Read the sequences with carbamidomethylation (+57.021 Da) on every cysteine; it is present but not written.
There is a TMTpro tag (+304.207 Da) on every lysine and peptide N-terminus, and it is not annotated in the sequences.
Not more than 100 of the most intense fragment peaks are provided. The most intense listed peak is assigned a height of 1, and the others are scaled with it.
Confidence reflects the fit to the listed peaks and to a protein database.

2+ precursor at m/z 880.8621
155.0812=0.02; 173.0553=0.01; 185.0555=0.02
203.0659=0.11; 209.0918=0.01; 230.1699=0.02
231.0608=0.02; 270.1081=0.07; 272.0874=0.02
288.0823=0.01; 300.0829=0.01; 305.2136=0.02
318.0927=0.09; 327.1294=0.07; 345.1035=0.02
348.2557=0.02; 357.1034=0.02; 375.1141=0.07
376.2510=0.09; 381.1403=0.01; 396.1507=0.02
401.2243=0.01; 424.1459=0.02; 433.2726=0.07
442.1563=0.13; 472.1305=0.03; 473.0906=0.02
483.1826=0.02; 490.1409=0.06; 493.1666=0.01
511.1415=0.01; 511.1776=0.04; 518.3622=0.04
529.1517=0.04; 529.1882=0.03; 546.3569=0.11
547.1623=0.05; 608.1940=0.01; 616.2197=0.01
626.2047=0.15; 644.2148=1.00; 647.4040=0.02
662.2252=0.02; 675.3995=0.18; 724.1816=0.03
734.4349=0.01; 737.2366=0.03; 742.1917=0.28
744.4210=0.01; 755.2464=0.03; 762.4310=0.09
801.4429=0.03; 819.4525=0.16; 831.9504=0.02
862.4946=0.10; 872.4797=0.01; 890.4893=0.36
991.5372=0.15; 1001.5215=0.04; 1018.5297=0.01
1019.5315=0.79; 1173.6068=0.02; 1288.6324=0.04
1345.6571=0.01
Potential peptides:
- AGLESGAEPGDGDS[Phospho]D, 99%
PTMs: phosphorylation on S14
Explained intensity: 87%
Cleavages seen: 11 of 14
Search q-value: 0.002
Protein: H/ACA ribonucleoprotein complex subunit DKC1 (DKC1, O60832)
Organism: Homo sapiens
Residues whose order the peaks leave open: P9-G10, D13-D15
Peak labels:
internal PG 155.0812
internal GD 173.0553
y2-H3PO4 203.0659
internal PGD 270.1081
internal DGD 288.0823
cleaved tag 305.2136
y3-H3PO4 318.0927
internal PGDG 327.1294
internal GDGD 345.1035
a1 348.2557
y4-H3PO4 375.1141
b1 376.2510
b2 433.2726
internal PGDGD 442.1563
y4 473.0906
y5-H3PO4 490.1409
a3 518.3622
b3 546.3569
y6-H3PO4 547.1623
y7-H3PO4 644.2148
a4 647.4040
b4 675.3995
y7-H2O 724.1816
a5 734.4349
y7 742.1917
b5-H2O 744.4210
b5 762.4310
b6-H2O 801.4429
b6 819.4525
a7 862.4946
b7-H2O 872.4797
b7 890.4893
a8 991.5372
b8-H2O 1001.5215
b8 1019.5315
b10 1173.6068
b11 1288.6324
b12 1345.6571

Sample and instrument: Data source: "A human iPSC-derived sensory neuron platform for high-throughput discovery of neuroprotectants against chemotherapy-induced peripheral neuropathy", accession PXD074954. The sample comes from Homo sapiens. Digestion: trypsin. These are HCD spectra acquired on Orbitrap Ascend.